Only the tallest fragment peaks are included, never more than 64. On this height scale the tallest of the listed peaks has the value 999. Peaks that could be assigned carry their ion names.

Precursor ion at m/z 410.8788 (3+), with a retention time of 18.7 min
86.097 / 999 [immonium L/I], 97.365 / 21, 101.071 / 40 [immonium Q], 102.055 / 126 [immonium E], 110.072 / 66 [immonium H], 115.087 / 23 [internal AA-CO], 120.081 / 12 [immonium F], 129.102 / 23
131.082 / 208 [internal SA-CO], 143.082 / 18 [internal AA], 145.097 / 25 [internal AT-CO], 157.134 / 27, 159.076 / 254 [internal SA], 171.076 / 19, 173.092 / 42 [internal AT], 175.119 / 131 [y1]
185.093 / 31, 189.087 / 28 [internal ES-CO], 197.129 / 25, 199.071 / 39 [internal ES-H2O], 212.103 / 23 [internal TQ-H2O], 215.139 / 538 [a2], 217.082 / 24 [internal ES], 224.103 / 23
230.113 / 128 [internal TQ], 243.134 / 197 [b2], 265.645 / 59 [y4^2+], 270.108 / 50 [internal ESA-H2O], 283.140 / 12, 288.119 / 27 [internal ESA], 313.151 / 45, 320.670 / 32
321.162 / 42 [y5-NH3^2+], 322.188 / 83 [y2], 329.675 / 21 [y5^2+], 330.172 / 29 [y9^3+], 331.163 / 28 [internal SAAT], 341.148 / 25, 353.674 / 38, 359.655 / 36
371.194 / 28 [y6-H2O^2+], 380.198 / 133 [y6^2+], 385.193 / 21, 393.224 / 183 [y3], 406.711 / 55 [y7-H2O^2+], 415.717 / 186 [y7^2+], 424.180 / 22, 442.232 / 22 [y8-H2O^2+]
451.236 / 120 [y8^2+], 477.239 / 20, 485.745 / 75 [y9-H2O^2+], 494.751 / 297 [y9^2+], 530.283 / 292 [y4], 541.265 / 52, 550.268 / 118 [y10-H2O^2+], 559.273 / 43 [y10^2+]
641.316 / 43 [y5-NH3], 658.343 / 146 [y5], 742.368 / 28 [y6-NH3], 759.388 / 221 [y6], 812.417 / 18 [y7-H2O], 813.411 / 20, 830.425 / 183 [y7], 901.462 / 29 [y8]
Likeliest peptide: LESAATQHAFR
Match confidence: 99%
Molecular formula: C53H83N17O17
Monoisotopic mass: 1229.6153 Da
Bonds covered: 10 of 10
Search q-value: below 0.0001
Protein: DUF3422 domain-containing protein (Pden_4042, A1B9B4)
Observed mass: 1229.615 Da

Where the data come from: Species sampled: Paracoccus denitrificans SD1. Recorded for this sample: material: cells. The peptides result from digestion with trypsin. How were the spectra acquired? On Orbitrap Exploris 480, using HCD.